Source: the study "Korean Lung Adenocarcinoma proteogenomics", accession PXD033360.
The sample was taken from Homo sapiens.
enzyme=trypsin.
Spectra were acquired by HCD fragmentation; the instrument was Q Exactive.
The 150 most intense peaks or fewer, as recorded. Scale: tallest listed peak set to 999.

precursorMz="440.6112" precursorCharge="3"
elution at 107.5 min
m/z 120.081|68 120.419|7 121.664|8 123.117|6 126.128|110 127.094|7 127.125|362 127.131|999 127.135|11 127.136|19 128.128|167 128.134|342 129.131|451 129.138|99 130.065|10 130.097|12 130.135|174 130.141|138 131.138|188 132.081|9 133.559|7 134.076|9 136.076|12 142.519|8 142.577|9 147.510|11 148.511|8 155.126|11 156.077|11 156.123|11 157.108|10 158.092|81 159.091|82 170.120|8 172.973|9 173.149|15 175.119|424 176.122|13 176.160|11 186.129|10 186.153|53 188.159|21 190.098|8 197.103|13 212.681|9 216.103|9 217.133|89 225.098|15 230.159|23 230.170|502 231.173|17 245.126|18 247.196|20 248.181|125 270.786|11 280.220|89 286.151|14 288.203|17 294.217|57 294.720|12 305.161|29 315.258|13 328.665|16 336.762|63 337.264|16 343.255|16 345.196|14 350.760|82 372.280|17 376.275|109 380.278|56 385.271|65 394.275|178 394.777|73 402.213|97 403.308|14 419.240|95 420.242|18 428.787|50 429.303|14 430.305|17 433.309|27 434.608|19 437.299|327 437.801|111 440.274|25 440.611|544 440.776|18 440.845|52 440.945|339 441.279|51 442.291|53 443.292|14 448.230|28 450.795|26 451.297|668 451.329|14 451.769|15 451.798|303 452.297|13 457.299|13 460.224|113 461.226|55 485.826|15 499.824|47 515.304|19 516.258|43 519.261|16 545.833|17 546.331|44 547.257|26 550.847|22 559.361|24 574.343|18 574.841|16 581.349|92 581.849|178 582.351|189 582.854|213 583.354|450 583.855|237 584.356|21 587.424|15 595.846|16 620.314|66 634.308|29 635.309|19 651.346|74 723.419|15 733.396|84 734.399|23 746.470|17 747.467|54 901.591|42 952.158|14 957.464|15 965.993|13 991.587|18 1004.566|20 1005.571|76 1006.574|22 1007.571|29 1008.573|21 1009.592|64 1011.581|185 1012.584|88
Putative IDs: {"(tmt)-K(tmt)LSNPFR": 0.99}
Modifications: a TMT 6/10/11-plex tag on the N-terminus and a TMT 6/10/11-plex tag on K1
Theoretical neutral mass: 1318.8127 Da
Intensity explained: 62%
Bond coverage: 6 of 6
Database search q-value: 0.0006
Measured neutral mass: 1318.812 Da
Explained peaks:
120.081: immonium F
126.128: reporter ion
127.125: reporter ion
127.131: reporter ion
127.135: reporter ion
127.136: reporter ion
128.128: reporter ion
128.134: reporter ion
129.131: reporter ion
129.138: reporter ion
130.135: reporter ion
130.141: reporter ion
131.138: reporter ion
157.108: y1-H2O
158.092: y1-NH3
175.119: y1
176.122: y1 isotope
230.170: whole tag
231.173: whole tag isotope
294.217: b1^2+
294.720: b1^2+ isotope
305.161: y2-NH3
350.760: b2^2+
385.271: b3-H2O^2+
394.275: b3^2+
394.777: b3^2+ isotope
402.213: y3-NH3
419.240: y3
420.242: y3 isotope
434.608: precursor-H2O^3+
440.611: precursor^3+
440.945: precursor^3+ isotope
441.279: precursor^3+ 2nd isotope
442.291: b4-H2O^2+
451.297: b4^2+
451.798: b4^2+ isotope
452.297: b4^2+ 2nd isotope
499.824: b5^2+
516.258: y4-NH3
587.424: b1
620.314: y5
733.396: y6
734.399: y6 isotope
901.591: b4